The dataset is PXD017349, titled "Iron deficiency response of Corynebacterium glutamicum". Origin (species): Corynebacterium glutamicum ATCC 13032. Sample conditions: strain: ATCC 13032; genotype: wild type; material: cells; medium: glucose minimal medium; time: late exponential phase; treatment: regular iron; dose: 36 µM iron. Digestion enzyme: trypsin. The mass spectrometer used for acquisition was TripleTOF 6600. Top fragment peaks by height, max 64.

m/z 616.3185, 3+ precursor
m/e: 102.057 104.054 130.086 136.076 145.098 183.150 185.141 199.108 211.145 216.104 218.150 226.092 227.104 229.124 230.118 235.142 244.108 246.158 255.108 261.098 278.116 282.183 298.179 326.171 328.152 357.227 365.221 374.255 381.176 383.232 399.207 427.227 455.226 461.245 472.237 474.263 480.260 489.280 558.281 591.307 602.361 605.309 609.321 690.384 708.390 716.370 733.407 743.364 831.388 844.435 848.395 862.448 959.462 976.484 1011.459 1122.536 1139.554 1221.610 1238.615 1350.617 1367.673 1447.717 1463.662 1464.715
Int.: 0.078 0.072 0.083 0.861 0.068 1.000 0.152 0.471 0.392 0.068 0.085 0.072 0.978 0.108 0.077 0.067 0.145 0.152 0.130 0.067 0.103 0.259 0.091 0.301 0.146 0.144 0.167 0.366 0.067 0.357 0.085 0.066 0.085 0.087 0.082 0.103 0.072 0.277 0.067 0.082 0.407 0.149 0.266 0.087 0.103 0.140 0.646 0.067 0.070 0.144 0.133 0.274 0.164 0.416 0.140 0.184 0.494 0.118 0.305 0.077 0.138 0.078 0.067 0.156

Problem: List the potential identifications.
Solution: PIATPEVYNEMLDRAK
Estimated probability: 99%

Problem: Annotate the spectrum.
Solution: 102.057 (imm(E)) | 104.054 (imm(M)) | 130.086 (y1-NH3+) | 136.076 (imm(Y)) | 183.150 (a2+) | 199.108 (internal TP) | 211.145 (b2+) | 218.150 (y2+) | 227.104 (internal PE) | 278.116 (internal YN) | 282.183 (b3+) | 326.171 (internal PEV) | 328.152 (internal TPE) | 357.227 (y3-NH3+) | 365.221 (b4-H2O+) | 374.255 (y3+) | 383.232 (b4+) | 489.280 (y4+) | 591.307 (b6-H2O+) | 602.361 (y5+) | 609.321 (b6+) | 690.384 (b7-H2O+) | 708.390 (b7+) | 716.370 (y6-NH3+) | 733.407 (y6+) | 844.435 (y7-H2O+) | 862.448 (y7+) | 959.462 (y8-NH3+) | 976.484 (y8+) | 1122.536 (y9-NH3+) | 1139.554 (y9+) | 1221.610 (y10-NH3+) | 1238.615 (y10+) | 1350.617 (y11-NH3+) | 1367.673 (y11+) | 1447.717 (y12-NH3+) | 1464.715 (y12+)

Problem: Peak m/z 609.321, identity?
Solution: At m/z 609.321: b6+, corresponding to the first 6 residues (PIATPE), charge 1+.

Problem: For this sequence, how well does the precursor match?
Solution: Theoretical m/z 616.3171; mass error +2.3 ppm.

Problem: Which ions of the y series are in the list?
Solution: y2, y3, y4, y5, y6, y7, y8, y9, y10, y11 and y12.

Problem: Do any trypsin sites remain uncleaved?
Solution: n = 1; after R14.